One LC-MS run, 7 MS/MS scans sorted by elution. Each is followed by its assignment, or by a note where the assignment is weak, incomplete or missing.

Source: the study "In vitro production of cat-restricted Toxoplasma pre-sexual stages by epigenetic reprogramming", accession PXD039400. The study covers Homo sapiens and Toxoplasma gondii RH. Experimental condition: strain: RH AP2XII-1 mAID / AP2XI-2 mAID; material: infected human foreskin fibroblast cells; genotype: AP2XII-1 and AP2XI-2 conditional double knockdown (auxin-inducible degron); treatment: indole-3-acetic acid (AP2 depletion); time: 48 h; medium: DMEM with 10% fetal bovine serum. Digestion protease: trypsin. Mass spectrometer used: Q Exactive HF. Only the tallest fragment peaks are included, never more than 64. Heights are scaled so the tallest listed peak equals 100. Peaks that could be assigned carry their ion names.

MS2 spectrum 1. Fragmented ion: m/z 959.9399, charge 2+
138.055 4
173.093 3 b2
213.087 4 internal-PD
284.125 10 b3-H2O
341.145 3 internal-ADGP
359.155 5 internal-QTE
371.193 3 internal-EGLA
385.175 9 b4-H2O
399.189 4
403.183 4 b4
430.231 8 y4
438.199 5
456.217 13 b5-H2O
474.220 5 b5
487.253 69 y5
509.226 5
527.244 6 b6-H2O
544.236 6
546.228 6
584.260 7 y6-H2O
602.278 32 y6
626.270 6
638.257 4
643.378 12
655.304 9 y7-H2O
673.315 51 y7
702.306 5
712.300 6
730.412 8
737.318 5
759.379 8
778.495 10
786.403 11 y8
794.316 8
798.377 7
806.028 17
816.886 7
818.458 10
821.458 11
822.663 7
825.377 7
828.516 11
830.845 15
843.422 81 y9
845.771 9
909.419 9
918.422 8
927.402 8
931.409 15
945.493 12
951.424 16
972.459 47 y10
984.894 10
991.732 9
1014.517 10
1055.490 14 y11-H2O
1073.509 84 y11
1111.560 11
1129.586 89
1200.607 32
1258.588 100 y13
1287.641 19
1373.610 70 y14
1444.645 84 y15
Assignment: ATETAADGQTEGLADGPDAK at M+1
Conf.: high, 99%
Next best: -
PTMs: none | Taxon: Toxoplasma gondii | Measured neutral mass: 1917.865 Da (M+1 peak) | Residues the ladder does not order: A1-T2, E3-T4, G8-Q9, P17-K20

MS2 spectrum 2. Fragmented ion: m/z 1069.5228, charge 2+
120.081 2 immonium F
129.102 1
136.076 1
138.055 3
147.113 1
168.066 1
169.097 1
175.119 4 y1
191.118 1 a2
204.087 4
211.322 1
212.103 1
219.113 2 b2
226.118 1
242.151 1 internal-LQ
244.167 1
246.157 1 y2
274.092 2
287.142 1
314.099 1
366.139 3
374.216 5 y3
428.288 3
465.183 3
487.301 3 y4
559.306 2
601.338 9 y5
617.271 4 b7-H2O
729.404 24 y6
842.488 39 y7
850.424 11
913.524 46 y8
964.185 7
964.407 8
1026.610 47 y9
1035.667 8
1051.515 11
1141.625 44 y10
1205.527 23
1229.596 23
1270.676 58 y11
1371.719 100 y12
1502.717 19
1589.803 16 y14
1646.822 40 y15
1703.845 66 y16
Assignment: FASQGGSMTEDLALQNIQAR at M+1
Conf.: high, 99%
Next best: -
PTMs: none | Taxon: Toxoplasma gondii | Measured neutral mass: 2137.031 Da (M+1 peak) | Residues the ladder does not order: F1-A2, S3-Q4, S7-M8

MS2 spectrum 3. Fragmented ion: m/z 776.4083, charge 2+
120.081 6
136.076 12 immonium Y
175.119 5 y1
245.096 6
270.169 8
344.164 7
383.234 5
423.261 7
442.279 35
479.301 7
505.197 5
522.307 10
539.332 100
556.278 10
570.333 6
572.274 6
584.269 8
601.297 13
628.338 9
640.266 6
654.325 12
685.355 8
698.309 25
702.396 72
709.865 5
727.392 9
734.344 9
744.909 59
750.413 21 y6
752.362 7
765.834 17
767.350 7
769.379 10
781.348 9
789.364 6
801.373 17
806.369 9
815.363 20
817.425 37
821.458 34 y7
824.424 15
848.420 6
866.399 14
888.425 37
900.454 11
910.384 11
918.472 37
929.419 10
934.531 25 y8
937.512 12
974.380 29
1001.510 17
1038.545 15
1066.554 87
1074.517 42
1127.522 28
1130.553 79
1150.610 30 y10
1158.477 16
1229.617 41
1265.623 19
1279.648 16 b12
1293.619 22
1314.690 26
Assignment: LSAESEIATLYTPR at M+1
Conf.: medium, 75%
Next best: anything else (very low, 25%)
Measured neutral mass: 1550.802 Da (M+1 peak)

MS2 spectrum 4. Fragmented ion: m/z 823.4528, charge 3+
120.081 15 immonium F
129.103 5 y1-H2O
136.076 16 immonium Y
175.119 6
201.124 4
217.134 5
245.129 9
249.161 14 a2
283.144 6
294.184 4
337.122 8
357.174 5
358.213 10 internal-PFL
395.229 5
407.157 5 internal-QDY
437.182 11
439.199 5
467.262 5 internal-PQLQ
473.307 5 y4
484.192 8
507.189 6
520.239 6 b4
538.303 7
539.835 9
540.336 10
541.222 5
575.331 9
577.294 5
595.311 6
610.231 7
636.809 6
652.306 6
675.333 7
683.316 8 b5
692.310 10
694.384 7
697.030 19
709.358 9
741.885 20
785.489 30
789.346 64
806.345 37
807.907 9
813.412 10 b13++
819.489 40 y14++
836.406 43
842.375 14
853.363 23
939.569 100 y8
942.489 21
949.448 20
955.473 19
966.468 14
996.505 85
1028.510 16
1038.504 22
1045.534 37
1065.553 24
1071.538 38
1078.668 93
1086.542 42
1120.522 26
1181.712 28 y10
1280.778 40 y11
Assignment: YLQDYFPFLVNKPQLQVQVK at M+1
Conf.: fairly high, 90%
Next best: -
PTMs: none | Measured neutral mass: 2467.337 Da (M+1 peak) | Residues the ladder does not order: Y1-D4, P7-L9, N11-K12, Q14-Q16, V17-K20

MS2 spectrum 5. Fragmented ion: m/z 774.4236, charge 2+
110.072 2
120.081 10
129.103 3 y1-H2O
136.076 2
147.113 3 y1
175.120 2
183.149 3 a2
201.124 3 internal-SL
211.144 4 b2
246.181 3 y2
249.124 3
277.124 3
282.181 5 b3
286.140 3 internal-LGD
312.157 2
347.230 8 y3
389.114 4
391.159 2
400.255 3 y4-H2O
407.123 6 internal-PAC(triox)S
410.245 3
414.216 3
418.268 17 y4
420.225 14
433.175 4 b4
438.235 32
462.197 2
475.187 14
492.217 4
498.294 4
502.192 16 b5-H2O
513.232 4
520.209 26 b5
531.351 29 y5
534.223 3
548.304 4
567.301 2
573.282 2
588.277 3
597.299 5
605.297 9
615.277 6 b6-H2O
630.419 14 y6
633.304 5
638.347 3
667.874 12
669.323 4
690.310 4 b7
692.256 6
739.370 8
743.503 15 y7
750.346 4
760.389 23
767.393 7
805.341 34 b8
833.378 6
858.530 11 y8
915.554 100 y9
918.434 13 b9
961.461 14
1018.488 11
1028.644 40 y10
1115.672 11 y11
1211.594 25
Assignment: LPAC(triox)SLGDLVLATVK
Conf.: fairly high, 90%
Next best: -
PTMs: trioxidation on C4 | Taxon: Toxoplasma gondii | Measured neutral mass: 1546.833 Da | Residues the ladder does not order: L1-P2

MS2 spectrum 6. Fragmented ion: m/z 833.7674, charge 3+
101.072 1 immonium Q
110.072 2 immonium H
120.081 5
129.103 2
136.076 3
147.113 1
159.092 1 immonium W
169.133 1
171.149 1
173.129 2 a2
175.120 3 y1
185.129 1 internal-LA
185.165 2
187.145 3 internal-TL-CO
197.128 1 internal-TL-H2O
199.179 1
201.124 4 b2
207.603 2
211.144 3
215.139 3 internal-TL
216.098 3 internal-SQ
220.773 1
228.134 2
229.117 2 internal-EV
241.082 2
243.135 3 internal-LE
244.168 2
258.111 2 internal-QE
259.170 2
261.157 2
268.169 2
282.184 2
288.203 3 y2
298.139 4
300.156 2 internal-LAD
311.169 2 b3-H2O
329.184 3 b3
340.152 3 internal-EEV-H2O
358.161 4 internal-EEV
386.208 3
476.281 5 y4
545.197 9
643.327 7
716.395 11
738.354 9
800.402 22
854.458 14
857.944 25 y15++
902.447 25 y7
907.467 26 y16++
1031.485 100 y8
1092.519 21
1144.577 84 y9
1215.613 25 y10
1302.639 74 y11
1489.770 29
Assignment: LSQEEVVLADLSALEAHW(diox)STLR
Conf.: fairly high, 85%
Next best: anything else (very low, 15%)
PTMs: dioxidation on W18 | Taxon: Homo sapiens | Measured neutral mass: 2498.280 Da | Residues the ladder does not order: L1-S2, E4-V6, L8-L11, A16-W18, S19-T20

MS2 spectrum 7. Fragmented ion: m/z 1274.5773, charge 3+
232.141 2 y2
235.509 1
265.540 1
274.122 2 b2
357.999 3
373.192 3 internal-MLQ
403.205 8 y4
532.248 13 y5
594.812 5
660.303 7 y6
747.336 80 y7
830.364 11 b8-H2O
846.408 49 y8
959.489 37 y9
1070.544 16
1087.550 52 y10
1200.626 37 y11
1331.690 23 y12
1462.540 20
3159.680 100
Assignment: LC(cam)TEATTAIQTDAEC(cam)ADTFC(cam)DLMLQLVSQEGNGR at M+3
Conf.: fairly high, 85%
Next best: anything else (very low, 15%)
PTMs: carbamidomethylation on C2, carbamidomethylation on C15 and carbamidomethylation on C20 | Measured neutral mass: 3820.710 Da (M+3 peak) | Residues the ladder does not order: L1-C2, T3-L22, G31-N32, G33-R34